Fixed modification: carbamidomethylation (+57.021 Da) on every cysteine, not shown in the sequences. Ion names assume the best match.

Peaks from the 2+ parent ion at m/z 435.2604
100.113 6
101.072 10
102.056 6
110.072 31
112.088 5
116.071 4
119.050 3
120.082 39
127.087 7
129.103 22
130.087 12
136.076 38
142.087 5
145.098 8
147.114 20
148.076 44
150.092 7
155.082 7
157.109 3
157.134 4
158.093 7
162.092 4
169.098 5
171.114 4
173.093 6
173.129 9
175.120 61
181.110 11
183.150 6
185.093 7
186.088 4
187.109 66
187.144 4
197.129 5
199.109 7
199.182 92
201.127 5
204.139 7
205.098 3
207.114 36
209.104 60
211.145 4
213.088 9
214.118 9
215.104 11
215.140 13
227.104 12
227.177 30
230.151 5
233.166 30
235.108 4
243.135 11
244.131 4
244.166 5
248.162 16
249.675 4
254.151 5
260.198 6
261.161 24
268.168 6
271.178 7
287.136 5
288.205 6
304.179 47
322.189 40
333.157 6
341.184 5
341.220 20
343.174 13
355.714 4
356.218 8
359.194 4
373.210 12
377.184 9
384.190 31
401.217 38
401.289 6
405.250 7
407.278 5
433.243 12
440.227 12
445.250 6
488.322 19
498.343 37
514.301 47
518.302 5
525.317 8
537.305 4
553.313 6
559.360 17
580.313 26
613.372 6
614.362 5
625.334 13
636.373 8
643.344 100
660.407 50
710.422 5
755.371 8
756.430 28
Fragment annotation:
m/z 175.120: y1+ +R
m/z 401.217: y3+ +PE
m/z 514.301: y4+ +L
m/z 643.344: y5+ +E
m/z 756.430: y6+ +L
m/z 227.177: b2+ +LL
m/z 356.218: b3+ +E
m/z 157.109: y1-H2O+
m/z 158.093: y1-NH3+
m/z 287.136: y2-NH3+
m/z 384.190: y3-NH3+
m/z 625.334: y5-H2O+
m/z 199.182: a2+
m/z 102.056: E immonium
m/z 112.088: R-NH3 immonium
Candidates, best first:
1) LLELPER: 99%
PTMs: none
Calculated monoisotopic mass: 868.5018 Da
Cleavages seen: 5 of 6
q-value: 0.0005
Species: Candida albicans
Precursor neutral mass: 868.506 Da
Order not shown by the fragments: P5-E6

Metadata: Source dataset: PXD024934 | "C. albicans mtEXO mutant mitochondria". Source organism: Candida albicans. Sample conditions: material: isolated mitochondria; extract: FASP trypsin digest. The proteins had been digested by trypsin. Setup: LTQ Orbitrap Elite, HCD.